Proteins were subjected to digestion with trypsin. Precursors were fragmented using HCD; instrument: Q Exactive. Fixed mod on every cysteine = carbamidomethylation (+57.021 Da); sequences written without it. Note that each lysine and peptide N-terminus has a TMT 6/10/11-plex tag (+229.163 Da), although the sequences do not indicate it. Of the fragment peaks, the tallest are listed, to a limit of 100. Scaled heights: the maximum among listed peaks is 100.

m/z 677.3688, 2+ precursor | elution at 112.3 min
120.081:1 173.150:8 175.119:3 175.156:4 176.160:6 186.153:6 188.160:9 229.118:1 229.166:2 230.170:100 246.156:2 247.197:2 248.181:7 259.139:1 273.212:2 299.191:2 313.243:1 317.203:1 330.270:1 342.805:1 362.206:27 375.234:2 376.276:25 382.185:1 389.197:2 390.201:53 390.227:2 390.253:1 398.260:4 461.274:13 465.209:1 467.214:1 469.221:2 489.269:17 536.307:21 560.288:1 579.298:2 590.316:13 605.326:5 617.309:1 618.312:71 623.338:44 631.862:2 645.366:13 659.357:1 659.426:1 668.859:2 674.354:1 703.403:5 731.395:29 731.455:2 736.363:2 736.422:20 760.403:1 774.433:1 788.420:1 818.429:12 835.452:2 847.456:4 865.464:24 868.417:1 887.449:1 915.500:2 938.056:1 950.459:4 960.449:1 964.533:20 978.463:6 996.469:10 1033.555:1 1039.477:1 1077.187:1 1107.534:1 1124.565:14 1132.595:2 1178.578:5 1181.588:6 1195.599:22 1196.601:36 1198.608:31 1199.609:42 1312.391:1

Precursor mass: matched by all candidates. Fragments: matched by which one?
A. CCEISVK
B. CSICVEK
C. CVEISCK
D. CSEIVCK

Candidate C.

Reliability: very strong, 99%
Peak identities:
229.118  int VE
230.170  tag ion
362.206  a1
376.276  y1
390.201  b1
461.274  a2
489.269  b2
536.307  y2
590.316  a3
605.326  y3-H2O
618.312  b3
623.338  y3
668.859  precursor-NH3^2+
703.403  a4
731.395  b4
736.422  y4
818.429  b5
847.456  y5-H2O
865.464  y5
950.459  a6
960.449  b6-H2O
964.533  y6
978.463  b6